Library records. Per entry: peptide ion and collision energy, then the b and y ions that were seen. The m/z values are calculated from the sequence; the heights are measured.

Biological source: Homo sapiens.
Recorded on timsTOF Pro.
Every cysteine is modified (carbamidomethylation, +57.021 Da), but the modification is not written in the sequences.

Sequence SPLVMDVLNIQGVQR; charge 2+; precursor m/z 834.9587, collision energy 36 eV
298.176 100 b3
397.245 85 b4
402.246 31 y3
459.267 21 y4
528.285 48 b5
587.326 85 y5
643.312 42 b6
700.410 77 y6
742.380 49 b7
814.453 19 y7
855.464 76 b8
927.537 75 y8
969.507 22 b9
1026.605 23 y9
1082.591 9 b10
1141.632 46 y10
1210.650 23 b11
1267.672 23 b12
1272.673 48 y11
1366.740 22 b13
1371.741 9 y12
1484.825 12 y13

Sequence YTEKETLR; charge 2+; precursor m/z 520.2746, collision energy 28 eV
265.118 90 b2
288.203 67 y2
389.251 100 y3
518.293 90 y4
522.256 97 b4
646.388 14 y5
775.431 55 y6
876.479 93 y7

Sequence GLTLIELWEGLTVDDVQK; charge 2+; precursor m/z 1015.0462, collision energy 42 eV
272.160 42 b3
275.171 57 y2
374.240 43 y3
385.245 26 b4
489.267 51 y4
498.329 66 b5
604.294 58 y5
627.371 86 b6
703.362 29 y6
740.455 62 b7
804.410 100 y7
917.494 45 y8
926.535 38 b8
974.515 52 y9
1055.577 29 b9
1103.558 72 y10
1112.599 50 b10
1225.683 58 b11
1289.637 89 y11
1326.730 27 b12
1402.721 50 y12
1531.764 33 y13
1644.848 8 y14
1655.853 22 b15